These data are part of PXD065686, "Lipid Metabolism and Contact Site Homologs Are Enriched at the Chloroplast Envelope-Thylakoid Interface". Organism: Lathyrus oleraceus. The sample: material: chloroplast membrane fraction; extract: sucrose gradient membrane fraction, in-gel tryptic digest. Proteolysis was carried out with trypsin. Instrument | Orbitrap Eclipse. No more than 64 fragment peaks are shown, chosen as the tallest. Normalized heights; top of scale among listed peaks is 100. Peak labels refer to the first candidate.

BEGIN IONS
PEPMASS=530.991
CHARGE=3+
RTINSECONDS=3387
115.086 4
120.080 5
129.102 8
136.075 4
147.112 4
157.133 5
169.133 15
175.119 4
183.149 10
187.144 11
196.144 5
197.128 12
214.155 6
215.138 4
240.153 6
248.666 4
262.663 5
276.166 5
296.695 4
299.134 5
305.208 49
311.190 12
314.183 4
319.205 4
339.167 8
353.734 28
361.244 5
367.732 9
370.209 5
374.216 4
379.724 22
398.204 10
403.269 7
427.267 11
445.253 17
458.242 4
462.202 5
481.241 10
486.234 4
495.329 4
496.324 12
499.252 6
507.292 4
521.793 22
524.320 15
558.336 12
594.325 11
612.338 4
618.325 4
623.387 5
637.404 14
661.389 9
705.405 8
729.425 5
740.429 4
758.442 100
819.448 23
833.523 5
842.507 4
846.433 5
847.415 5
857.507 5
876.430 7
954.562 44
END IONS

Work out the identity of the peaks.
y1 147.112
y3 361.244
y6 661.389
y7 758.442
y7^2 379.724
y8 857.507
y9 954.562
b4 427.267
b5 524.320
b5^2 262.663
b6 637.404
b6^2 319.205
b7^2 367.732
b8 833.523
y1-H2O 129.102
y7-H2O 740.429
b5-NH3 507.292
a5 496.324
PSN internal 299.134
GKQ internal 314.183
VPSN internal 398.204
PSNVT internal 499.252
PVPSNV internal 594.325
PSNVTI internal 612.338

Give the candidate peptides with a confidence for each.
IGKQPIPVPSNVTIK
Probability: 0.99

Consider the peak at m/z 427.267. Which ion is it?
The ion b4 accounts for m/z 427.267: the first 4 residues (IGKQ), charge 1+.